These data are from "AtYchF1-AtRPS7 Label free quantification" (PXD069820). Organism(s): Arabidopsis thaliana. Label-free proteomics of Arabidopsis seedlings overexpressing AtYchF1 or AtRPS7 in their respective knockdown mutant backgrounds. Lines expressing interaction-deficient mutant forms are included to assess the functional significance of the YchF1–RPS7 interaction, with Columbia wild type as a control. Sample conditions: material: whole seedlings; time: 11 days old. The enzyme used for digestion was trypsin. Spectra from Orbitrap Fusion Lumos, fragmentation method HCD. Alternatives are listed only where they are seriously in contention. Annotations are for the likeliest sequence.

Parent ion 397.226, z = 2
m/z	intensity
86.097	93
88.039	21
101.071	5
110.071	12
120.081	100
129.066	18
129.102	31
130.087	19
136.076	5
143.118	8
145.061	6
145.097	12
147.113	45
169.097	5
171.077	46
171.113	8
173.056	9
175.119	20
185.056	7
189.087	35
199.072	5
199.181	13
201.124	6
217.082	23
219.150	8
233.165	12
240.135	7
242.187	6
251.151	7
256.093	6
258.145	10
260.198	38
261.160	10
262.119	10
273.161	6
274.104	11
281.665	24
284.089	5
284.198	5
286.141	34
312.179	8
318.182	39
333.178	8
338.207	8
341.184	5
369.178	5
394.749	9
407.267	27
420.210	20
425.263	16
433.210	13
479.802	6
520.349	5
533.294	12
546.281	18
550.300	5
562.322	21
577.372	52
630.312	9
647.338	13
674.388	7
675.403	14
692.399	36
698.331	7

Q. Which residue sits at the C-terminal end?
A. Residue: lysine (K).

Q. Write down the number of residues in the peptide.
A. 7 residues.

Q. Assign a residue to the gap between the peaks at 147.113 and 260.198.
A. The difference is 113.085, which corresponds to leucine or isoleucine (L/I), residue mass 113.084.

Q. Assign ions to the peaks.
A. L/I immonium = 86.097; D immonium = 88.039; F immonium = 120.081; y1-H2O+ = 129.102; y1-NH3+ = 130.087; int GL-CO = 143.118; int DG-CO = 145.061; y1+ = 147.113; int GL = 171.113; int DG = 173.056; a2+ = 189.087; b2-H2O+ = 199.072; b2+ = 217.082; int LF-CO = 233.165; y2-H2O+ = 242.187; b3-H2O+ = 256.093; y2+ = 260.198; int LF = 261.160; b3+ = 274.104; int DGL = 286.141; int GLF = 318.182; b4-H2O+ = 369.178; y3+ = 407.267; int DGLF = 433.210; y4+ = 520.349; y5+ = 577.372; b6+ = 647.338; y6-H2O+ = 674.388; y6+ = 692.399

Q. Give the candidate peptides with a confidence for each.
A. TDGLFLK (99%)

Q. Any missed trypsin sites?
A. No.

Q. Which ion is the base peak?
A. m/z 120.081 is identified as F immonium, representing the immonium ion of phenylalanine.